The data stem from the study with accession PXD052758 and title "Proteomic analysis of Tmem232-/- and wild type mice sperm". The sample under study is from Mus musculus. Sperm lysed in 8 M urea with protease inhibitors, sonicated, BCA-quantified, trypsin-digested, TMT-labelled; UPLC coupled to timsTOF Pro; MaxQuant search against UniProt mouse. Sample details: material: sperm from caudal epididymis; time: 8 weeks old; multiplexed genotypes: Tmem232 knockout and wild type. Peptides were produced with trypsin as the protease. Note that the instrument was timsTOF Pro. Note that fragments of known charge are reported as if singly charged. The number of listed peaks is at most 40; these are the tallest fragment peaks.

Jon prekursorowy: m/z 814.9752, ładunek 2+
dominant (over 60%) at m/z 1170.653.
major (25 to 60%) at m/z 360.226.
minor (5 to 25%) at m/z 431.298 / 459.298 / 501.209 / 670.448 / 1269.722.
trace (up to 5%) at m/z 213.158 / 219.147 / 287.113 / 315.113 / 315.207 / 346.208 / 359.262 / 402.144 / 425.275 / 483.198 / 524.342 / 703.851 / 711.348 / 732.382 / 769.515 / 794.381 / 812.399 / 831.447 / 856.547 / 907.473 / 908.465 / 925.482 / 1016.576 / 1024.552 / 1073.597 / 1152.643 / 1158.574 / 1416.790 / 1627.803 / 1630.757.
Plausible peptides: {"IVFVPGC(cam)SVPLTIVK": "confident"}
PTMs: carbamidomethylation on C7
From protein: Arginine--tRNA ligase, cytoplasmic (Rars1, Q9D0I9)
Position in protein: 363-377
Organism: Mus musculus
Order taken from the database: I1-V2, P10-T12, I13-K15
Assigned peaks: b2+ 213.158; int PGC(cam) 315.113; y3+ 359.262; b3+ 360.226; int PGC(cam)S 402.144; int PLTI 425.275; a4+ 431.298; b4+ 459.298; int PGC(cam)SV 501.209; int PLTIV 524.342; y6+ 670.448; y7+ 769.515; y8+ 856.547; y9+ 1016.576; y10+ 1073.597; y11-H2O+ 1152.643; y11+ 1170.653; y12+ 1269.722; y13+ 1416.790